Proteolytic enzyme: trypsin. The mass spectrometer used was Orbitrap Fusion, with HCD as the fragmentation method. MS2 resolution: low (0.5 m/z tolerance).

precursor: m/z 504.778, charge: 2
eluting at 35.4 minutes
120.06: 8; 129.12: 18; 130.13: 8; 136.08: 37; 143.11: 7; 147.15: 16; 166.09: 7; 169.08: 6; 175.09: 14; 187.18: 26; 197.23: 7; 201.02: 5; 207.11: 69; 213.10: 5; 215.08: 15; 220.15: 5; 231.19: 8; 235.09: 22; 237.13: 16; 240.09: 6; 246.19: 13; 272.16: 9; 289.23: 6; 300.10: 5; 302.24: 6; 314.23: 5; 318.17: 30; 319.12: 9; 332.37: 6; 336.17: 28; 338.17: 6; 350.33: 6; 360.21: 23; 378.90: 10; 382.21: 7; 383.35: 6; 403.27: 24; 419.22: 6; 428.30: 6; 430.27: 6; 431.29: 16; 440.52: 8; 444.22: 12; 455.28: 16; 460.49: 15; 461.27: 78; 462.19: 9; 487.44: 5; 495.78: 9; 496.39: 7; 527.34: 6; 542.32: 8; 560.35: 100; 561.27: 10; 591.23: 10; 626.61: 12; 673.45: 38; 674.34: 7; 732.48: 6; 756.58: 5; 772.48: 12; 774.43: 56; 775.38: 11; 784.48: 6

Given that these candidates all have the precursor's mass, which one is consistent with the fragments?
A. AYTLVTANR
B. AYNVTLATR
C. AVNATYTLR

Final answer: A, AYTLVTANR.

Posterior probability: 99%
Labelled peaks: 136.08 immonium Y, 175.09 y1, 207.11 a2, 231.19 y4^2, 235.09 b2, 272.16 y2-NH3, 289.23 y2, 318.17 b3-H2O, 336.17 b3, 360.21 y3, 431.29 b4-H2O, 444.22 y4-NH3, 461.27 y4, 462.19 y4 M+1, 495.78 prec-H2O^2, 542.32 y5-H2O, 560.35 y5, 561.27 y5 M+1, 673.45 y6, 674.34 y6 M+1, 774.43 y7, 775.38 y7 M+1